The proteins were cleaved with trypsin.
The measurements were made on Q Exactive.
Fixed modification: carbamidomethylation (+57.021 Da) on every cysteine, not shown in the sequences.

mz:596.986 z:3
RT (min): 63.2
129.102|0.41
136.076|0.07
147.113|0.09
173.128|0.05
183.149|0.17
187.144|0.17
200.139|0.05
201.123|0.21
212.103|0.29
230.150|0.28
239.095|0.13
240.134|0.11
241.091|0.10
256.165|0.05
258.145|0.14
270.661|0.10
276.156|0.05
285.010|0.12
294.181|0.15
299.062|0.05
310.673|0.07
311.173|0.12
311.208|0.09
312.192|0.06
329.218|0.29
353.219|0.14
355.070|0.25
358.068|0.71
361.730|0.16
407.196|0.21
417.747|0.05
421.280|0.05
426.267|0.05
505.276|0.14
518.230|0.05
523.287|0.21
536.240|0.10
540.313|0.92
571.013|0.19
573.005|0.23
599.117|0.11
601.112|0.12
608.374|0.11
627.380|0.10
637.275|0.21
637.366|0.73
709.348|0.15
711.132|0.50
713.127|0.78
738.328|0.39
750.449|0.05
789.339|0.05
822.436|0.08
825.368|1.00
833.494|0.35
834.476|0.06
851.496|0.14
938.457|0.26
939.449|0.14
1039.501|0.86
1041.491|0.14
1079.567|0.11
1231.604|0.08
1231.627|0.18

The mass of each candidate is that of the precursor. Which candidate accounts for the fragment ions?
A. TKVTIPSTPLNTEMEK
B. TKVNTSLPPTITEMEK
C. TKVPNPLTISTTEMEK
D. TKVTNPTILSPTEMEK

Best fit: C
Count of matched b and y ions: 7 for A, 7 for B, 17 for C and 7 for D.

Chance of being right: 99%
Matched peaks:
- 825.368: y7+
- 540.313: b5+
- 1039.501: y9+
- 637.366: b6+
- 129.102: y1-H2O+
- 738.328: y6+
- 833.494: b8-H2O+
- 212.103: internal PN
- 329.218: b3+
- 230.150: b2+
- 938.457: y8+
- 637.275: y5+
- 523.287: b5-NH3+
- 407.196: y3+
- 201.123: internal IS
- 1231.627: y11-H2O+
- 258.145: y2-H2O+
- 851.496: b8+
- 311.173: internal VPN
- 270.661: b5++
- 536.240: y4+
- 147.113: y1+
- 311.208: b3-H2O+
- 310.673: b6-NH3++
- 834.476: b8-NH3+
- 312.192: b3-NH3+
- 276.156: y2+
- 426.267: b4+
- 417.747: b8-NH3++
- 518.230: y4-H2O+
- 173.128: internal IS-CO
- 750.449: b7+